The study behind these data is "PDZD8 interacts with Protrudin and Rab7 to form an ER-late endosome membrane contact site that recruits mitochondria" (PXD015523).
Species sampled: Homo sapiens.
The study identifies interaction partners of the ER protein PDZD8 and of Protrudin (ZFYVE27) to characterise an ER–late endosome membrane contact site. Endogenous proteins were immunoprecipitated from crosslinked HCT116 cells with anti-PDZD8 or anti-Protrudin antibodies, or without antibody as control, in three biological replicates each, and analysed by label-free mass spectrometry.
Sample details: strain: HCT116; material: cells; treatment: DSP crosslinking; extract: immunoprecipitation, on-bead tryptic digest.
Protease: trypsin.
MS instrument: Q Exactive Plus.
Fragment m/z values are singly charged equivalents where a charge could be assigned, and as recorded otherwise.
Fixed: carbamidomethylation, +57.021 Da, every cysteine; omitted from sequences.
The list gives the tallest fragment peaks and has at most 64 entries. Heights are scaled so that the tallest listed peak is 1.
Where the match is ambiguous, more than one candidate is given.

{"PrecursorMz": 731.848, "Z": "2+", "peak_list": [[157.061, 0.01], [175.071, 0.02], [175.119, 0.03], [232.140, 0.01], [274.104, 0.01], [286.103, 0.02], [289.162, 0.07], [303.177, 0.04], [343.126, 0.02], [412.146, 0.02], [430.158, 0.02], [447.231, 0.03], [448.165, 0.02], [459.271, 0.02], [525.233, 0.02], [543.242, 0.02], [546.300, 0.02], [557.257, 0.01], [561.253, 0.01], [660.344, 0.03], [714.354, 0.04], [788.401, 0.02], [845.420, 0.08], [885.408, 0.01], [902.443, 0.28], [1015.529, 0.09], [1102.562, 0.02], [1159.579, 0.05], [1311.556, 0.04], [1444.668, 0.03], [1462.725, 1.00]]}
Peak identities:
  175.119 y1
  232.140 y2
  289.162 y3
  459.271 y5
  546.300 y6
  660.344 y7
  788.401 y8
  845.420 y9
  902.443 y10
  1015.529 y11
  1102.562 y12
  1159.579 y13
  175.071 b2
  448.165 b5
  561.253 b6
  157.061 b2-H2O
  286.103 b3-H2O
  343.126 b4-H2O
  430.158 b5-H2O
  543.242 b6-H2O
  274.104 int. SEG
Best match: SSEGSLGGQNSGIGGR
Conf.: 99%
Theoretical neutral mass: 1461.6808 Da | Matched intensity: 42% | Precursor neutral mass: 1461.681 Da